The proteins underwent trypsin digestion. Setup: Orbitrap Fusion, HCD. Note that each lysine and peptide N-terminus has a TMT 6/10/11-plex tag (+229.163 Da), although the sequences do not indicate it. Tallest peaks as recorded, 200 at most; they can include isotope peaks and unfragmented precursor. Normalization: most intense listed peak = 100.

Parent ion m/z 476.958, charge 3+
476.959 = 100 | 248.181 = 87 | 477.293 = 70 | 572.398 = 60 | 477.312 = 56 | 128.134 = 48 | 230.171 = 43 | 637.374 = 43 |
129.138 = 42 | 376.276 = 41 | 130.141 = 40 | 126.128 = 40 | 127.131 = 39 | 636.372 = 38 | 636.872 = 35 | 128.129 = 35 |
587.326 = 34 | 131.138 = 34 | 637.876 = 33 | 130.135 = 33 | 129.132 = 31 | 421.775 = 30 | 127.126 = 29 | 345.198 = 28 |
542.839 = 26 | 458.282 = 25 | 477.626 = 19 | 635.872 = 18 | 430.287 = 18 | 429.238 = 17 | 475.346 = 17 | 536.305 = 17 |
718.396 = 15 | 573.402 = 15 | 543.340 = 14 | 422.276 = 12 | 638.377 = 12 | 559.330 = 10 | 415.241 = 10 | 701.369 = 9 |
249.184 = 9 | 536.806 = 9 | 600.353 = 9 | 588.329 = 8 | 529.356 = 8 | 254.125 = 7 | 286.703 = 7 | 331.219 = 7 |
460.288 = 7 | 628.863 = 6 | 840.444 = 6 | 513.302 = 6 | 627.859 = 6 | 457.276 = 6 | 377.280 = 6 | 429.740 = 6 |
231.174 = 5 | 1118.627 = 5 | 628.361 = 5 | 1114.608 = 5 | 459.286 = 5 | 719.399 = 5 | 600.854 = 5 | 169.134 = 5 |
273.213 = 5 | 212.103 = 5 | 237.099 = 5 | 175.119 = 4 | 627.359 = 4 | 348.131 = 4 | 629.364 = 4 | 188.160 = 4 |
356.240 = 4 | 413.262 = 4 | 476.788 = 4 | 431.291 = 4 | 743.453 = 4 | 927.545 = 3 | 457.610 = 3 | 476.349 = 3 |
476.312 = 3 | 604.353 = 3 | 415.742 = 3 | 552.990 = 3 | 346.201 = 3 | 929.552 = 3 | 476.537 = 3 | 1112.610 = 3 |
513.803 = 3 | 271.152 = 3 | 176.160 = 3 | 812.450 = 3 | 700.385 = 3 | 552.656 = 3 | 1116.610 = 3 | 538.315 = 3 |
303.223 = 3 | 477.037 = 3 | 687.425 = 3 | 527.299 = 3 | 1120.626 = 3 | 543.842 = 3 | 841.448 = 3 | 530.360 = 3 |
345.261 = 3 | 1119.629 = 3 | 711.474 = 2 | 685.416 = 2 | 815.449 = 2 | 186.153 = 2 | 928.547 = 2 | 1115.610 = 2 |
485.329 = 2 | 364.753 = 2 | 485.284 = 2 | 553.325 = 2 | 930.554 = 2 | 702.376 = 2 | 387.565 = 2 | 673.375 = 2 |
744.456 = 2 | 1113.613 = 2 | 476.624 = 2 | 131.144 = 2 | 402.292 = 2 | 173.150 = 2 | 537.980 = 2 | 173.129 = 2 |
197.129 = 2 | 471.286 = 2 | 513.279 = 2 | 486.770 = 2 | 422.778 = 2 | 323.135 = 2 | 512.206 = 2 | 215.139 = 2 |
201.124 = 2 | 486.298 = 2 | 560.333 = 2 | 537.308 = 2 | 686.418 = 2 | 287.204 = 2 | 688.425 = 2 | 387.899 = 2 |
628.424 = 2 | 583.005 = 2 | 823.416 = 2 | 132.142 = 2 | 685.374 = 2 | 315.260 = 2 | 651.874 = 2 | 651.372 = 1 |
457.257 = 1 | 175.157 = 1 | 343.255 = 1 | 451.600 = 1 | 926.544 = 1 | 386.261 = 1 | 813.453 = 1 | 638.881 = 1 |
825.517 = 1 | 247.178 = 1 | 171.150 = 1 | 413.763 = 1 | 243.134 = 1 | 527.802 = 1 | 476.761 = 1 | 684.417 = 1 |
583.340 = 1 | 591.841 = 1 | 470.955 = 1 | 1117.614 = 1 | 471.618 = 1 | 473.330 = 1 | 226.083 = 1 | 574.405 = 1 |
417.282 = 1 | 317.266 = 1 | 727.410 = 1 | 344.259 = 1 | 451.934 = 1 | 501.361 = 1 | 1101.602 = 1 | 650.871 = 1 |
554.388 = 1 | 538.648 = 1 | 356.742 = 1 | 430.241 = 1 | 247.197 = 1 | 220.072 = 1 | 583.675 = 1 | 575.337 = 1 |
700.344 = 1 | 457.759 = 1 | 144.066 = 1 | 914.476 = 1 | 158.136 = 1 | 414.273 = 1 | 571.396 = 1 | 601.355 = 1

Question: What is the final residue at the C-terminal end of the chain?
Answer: Lysine (K).

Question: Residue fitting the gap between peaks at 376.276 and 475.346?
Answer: The distance between the peaks is 99.070, which fits the residue mass of valine (V), 99.068.

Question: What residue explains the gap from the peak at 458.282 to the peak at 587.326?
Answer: gap=129.044; residue=glutamate (E); residue mass=129.043

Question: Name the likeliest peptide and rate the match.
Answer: DLENRPVK
ID confidence: 0.99
Other candidates: none in contention

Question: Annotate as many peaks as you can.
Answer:
- y1, 376.276
- y2, 475.346
- y3, 572.398
- y3(2+), 286.703
- y4(2+), 364.753
- y5(2+), 421.775
- y6(2+), 486.298
- y7(2+), 542.839
- b1, 345.198
- b2, 458.282
- b3, 587.326
- b4, 701.369
- b5(2+), 429.238
- b7(2+), 527.299
- y3-18, 554.388
- y4-17, 711.474
- y4-17(2+), 356.240
- y5-17, 825.517
- y5-17(2+), 413.262
- b5-17, 840.444
- a2, 430.287
- a3, 559.330
- a4, 673.375
- p-18(3+), 470.955
- p-17(3+), 471.286
- p(3+), 476.959
- int(PV-28), 169.134
- int(PV), 197.129
- int(LE-28), 215.139
- int(LE), 243.134
- int(NR), 271.152
- int(LENR), 513.279
- cleaved tag, 230.171
- tag reporter, 126.128
- tag reporter, 127.126
- tag reporter, 127.131
- tag reporter, 128.129
- tag reporter, 128.134
- tag reporter, 129.132
- tag reporter, 129.138
- tag reporter, 130.135
- tag reporter, 130.141
- tag reporter, 131.138
- tag reporter, 131.144
- tag reporter isotope, 132.142
- cleaved tag isotope, 231.174
- y3(2+) isotope, 287.204
- b1 isotope, 346.201
- y4-17(2+) isotope, 356.742
- y1 isotope, 377.280
- y5-17(2+) isotope, 413.763
- y5(2+) isotope, 422.276
- y5(2+) 2nd isotope, 422.778
- b5(2+) isotope, 429.740
- b5(2+) 2nd isotope, 430.241
- a2 isotope, 431.291
- b2 isotope, 459.286
- p-17(3+) isotope, 471.618
- y2 isotope, 476.349
- p(3+) isotope, 477.293
- p(3+) 2nd isotope, 477.626
- b7(2+) isotope, 527.802
- y7(2+) isotope, 543.340
- y7(2+) 2nd isotope, 543.842
- a3 isotope, 560.333
- y3 isotope, 573.402
- y3 2nd isotope, 574.405
- b3 isotope, 588.329
- b4 isotope, 702.376
- b5-17 isotope, 841.448